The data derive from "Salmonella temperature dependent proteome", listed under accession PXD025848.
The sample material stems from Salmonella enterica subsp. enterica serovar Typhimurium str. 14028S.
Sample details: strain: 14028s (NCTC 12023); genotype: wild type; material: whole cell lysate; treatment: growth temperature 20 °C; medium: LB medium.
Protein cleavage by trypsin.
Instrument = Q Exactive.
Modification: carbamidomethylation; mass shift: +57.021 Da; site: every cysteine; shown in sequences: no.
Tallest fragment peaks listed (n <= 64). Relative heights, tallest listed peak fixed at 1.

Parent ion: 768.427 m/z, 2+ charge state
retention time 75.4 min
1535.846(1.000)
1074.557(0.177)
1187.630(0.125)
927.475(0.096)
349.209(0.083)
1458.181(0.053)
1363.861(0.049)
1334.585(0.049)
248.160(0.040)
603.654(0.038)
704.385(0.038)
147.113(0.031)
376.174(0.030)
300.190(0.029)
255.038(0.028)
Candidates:
1. AASVAREELFITTK, probability 90%
Modified residues: none
Chemical formula: C68H114N18O22
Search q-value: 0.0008
Neutral mass: 1534.839 Da
Stretches of unproven order: A1-F10
Peak labels: 147.113 y1, 248.160 y2, 349.209 y3, 1074.557 b10, 1187.630 b11, 1535.846 prec